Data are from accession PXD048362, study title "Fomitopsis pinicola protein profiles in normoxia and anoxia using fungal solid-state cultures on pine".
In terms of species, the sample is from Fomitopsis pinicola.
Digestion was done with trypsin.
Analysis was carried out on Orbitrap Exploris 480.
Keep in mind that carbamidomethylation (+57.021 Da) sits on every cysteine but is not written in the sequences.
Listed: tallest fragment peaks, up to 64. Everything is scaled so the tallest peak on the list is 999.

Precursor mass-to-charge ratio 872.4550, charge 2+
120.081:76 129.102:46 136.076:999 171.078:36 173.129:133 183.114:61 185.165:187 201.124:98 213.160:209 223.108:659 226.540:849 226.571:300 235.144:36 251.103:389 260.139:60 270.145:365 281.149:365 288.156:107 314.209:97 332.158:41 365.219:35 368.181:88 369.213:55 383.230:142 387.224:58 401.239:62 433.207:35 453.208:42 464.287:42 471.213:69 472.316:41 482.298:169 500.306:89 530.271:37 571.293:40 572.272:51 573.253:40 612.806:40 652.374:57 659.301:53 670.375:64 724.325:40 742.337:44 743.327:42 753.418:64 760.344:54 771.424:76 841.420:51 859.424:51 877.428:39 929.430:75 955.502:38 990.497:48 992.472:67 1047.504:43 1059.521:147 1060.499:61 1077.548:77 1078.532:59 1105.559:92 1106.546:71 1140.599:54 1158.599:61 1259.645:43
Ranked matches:
1. VLTSVSTTSNSVTVSYV	0.99
Modified residues: none | Chemical formula: C75H126N18O29 | Calculated monoisotopic mass: 1742.8938 Da | Explained intensity: 45% | Cleavages seen: 8 of 16 | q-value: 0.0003 | Protein match: Aspergillopepsin (FOMPIDRAFT_1022551, S8FPQ4) | Residues: 248-264 | Measured neutral mass: 1742.895 Da
Fragment assignments: Y immonium = 136.076, a2 = 185.165, b2 = 213.160, internal TSV-H2O = 270.145, y2 = 281.149, internal TSV = 288.156, b3 = 314.209, y3 = 368.181, b4-H2O = 383.230, internal SVTV = 387.224, b4 = 401.239, a5 = 472.316, b5-H2O = 482.298, b5 = 500.306, b7-H2O = 670.375, b8-H2O = 771.424, b10 = 990.497, b11-H2O = 1059.521, b11-NH3 = 1060.499, b11 = 1077.548, b12-H2O = 1158.599, b13-H2O = 1259.645